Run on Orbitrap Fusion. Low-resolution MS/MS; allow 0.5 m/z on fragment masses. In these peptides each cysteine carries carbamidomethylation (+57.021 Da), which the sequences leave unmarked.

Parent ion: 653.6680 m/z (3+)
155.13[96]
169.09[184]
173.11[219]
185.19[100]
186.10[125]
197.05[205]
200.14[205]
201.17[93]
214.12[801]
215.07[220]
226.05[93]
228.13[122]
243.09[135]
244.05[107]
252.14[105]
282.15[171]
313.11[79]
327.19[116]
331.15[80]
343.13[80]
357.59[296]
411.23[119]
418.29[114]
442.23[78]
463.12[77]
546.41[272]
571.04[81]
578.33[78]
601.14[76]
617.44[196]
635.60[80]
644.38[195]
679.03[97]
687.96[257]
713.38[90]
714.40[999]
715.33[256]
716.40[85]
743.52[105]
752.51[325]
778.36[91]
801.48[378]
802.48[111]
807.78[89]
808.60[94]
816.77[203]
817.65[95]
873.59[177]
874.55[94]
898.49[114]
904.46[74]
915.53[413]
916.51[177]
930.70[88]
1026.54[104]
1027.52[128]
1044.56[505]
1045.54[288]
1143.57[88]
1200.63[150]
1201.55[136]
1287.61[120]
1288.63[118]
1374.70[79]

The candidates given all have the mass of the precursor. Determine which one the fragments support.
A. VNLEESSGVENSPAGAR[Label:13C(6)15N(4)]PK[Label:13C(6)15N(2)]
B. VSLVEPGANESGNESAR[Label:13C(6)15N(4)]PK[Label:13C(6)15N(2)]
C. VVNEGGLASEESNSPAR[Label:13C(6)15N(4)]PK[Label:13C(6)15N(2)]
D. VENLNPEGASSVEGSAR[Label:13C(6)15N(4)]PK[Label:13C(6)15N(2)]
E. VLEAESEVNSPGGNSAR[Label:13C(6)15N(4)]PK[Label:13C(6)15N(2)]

A, namely VNLEESSGVENSPAGAR[Label:13C(6)15N(4)]PK[Label:13C(6)15N(2)]. b and y ions matched in the spectrum: 23 for A, 6 for B, 7 for C, 7 for D and 7 for E.

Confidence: very high, 99%
Matched peaks: 155.13 = y1, 186.10 = a2, 197.05 = b2-NH3, 214.12 = b2, 252.14 = y2, 327.19 = b3, 418.29 = y3, 546.41 = y5, 601.14 = y12^2, 617.44 = y6, 644.38 = y13^2 or a6, 679.03 = y14-H2O^2, 687.96 = y14^2, 714.40 = y7, 715.33 = y7+i, 743.52 = y15-H2O^2, 752.51 = y15^2, 801.48 = y8, 802.48 = y8+i, 816.77 = y16^2, 873.59 = y17^2, 898.49 = y9-NH3 or b9-NH3, 915.53 = y9, 916.51 = y9+i, 930.70 = y18^2, 1026.54 = b10-H2O or y10-H2O, 1027.52 = y10-NH3 or b10-NH3, 1044.56 = y10, 1045.54 = y10+i, 1143.57 = y11, 1200.63 = y12, 1201.55 = y12+i, 1287.61 = y13, 1288.63 = y13+i, 1374.70 = y14